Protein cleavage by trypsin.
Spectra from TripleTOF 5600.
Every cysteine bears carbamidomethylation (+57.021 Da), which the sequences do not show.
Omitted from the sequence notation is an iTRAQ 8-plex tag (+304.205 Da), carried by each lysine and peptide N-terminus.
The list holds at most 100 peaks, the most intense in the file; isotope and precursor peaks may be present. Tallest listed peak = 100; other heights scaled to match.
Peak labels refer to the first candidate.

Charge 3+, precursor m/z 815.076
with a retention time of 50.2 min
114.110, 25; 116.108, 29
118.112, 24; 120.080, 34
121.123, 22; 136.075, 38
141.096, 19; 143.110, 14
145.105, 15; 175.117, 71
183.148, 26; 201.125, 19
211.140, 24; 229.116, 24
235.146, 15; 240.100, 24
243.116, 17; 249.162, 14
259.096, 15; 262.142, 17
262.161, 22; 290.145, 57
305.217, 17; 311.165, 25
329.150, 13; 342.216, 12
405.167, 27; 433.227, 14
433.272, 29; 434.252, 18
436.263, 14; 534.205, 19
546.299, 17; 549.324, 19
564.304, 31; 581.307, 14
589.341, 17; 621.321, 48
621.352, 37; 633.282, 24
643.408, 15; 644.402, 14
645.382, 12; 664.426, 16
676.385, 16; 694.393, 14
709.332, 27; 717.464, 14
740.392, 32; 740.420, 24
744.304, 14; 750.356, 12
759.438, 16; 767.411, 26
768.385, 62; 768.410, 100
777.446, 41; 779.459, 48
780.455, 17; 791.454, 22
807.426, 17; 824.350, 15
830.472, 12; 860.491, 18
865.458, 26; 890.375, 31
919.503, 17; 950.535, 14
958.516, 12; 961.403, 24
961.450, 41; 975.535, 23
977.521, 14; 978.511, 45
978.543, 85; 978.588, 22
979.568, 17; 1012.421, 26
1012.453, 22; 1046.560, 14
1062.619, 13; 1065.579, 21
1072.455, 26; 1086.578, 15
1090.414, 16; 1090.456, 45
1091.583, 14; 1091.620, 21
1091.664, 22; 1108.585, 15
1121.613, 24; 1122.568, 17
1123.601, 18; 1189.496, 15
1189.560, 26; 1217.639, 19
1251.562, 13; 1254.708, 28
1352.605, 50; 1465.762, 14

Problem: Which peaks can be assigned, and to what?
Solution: 114.110: reporter ion | 116.108: reporter ion | 118.112: reporter ion | 121.123: reporter ion | 136.075: imm. Y | 175.117: y1+ | 259.096: y4-NH3++ | 290.145: y2+ | 405.167: y3+ | 433.272: b1+ | 534.205: y4+ | 546.299: b2-H2O+ | 564.304: b2+ | 621.321: b3+ | 633.282: y5+ | 744.304: y6-NH3+ | 768.410: b4+ | 865.458: b5+ | 890.375: y7+ | 950.535: a6+ | 961.403: y8+ | 978.543: b6+ | 1072.455: y9-H2O+ | 1090.456: y9+ | 1091.620: b7+ | 1254.708: b8+ | 1352.605: y11+ | 1465.762: b10-NH3+

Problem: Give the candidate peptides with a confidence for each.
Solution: QMGFPLIYVEAEQVEDDR - 99%

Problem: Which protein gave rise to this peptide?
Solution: Aminopeptidase (NPEPPS, A0ABI7XWW4), residues 500 to 517.

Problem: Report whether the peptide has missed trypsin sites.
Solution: Missed cleavages: none.

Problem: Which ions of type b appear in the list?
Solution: b1, b2, b3, b4, b5, b6, b7 and b8.